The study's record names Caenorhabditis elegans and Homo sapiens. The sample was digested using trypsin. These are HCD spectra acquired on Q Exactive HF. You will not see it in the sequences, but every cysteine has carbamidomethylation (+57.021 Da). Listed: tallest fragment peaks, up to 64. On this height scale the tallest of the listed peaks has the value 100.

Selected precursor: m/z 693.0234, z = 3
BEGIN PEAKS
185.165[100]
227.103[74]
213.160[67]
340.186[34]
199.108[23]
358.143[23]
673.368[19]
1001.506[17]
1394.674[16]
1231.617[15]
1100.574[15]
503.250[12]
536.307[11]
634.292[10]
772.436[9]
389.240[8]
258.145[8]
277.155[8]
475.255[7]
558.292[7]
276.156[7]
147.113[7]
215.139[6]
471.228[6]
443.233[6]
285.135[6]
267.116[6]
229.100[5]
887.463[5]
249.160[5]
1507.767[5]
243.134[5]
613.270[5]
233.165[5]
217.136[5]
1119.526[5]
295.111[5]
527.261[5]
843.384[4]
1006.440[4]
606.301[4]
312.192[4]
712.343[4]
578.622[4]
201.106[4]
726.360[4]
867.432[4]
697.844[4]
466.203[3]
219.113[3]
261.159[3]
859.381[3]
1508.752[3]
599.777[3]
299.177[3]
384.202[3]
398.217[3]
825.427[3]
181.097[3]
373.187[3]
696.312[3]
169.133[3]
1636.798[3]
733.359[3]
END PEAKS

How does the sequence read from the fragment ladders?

The precursor ion (m/z 693.0234, charge 3+) has a neutral mass of 2076.048 Da.

y ladder as read from the C-terminus, with water plus a proton (19.018) as the base:
y1 147.113: +128.095 = K
y2 276.156: +129.043 = E
y3 389.240: +113.084 = L/I
y4 536.307: +147.067 = F
y5 673.368: +137.061 = H
y6 772.436: +99.068 = V
y7 887.463: +115.027 = D
y8 1001.506: +114.043 = N
y9 1100.574: +99.068 = V
y10 1231.617: +131.043 = M
y11 1394.674: +163.057 = Y
y12 1507.767: +113.093 = L/I
y13 1636.798: +129.031 = E
Spacing between the final y ion and MH+: 440.26 = unidentified residues

That gives (440.26 Da)ELYMVNDVHFLEK; these steps do not settle the rest. Mass does not tell L from I, so L stands for either.

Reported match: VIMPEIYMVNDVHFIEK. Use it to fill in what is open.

440.26: VIMP, 440.246 by calculation
The whole peptide comes to 2076.042 Da, against 2076.048 measured.

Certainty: 0.99
Peak assignments:
147.11,y1
185.17,a2
199.11,int(PE-CO)
201.11,int(MP-CO)
213.16,b2
215.14,int(EI-CO)
227.10,int(PE)
229.10,int(MP)
233.17,int(FI-CO)
243.13,int(EI)
249.16,int(IY-CO)
258.15,y2-H2O
261.16,int(FI)
267.12,int(YM-CO)
276.16,y2
277.16,int(IY)
285.14,int(HF)
295.11,int(YM)
340.19,int(PEI)
358.14,int(MPE)
384.20,int(VHF)
389.24,y3
398.22,int(HFI)
466.20,int(NDVH)
471.23,int(IMPE)
503.25,int(PEIY)
527.26,int(HFIE)
536.31,y4
578.62,y14 3+
634.29,int(PEIYM)
673.37,y5
697.84,y11 2+
733.36,int(PEIYMV)
772.44,y6
867.43,y14 2+
887.46,y7
1001.51,y8
1100.57,y9
1231.62,y10
1394.67,y11
1507.77,y12
1636.80,y13